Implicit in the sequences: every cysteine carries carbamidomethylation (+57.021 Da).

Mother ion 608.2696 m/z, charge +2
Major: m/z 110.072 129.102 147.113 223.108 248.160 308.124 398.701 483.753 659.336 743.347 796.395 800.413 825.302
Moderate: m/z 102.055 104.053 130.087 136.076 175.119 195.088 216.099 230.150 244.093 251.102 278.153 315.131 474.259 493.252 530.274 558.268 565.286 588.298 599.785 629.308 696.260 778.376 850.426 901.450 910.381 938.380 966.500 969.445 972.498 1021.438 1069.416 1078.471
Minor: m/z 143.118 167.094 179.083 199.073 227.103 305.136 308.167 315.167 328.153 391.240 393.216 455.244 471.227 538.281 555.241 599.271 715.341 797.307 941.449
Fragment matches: y1 +K at 147.113 | y2 +M at 278.153 | y3 +L at 391.240 | y6 +EEE at 778.376 | y8 +NE at 1021.438 | y9 +G at 1078.471 | b2 +HG at 195.088 | b6 at 696.260 | b7 +E at 825.302 | b8 +L at 938.380 | b9 +M at 1069.416 | y1-H2O at 129.102 | y1-NH3 at 130.087 | a2 at 167.094 | a7 at 797.307 | parent-H2O^2+ at 599.271 | imm E at 102.055 | imm M at 104.053 | imm H at 110.072
Candidate: HGNEEEELMK - 0.99
PTMs: none
Chemical formula: C49H78N14O20S
Calculated mass: 1214.5238 Da
Precursor error: +0.7 ppm
Backbone bonds with an ion: 7 of 9
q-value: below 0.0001
Measured neutral mass: 1214.525 Da
Looks chimeric with: SYGLHANPETK [z=2] - y2 at 248.160 | b2 at 251.102 | b3 at 308.124 | y4 at 474.259 | b5 at 558.268 | y5 at 588.298 | b6 at 629.308 | y6 at 659.336 | b7 at 743.347 | y7 at 796.395 | y9 at 966.500 | b9 at 969.445

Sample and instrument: Digestion: trypsin. The data were collected using HCD fragmentation.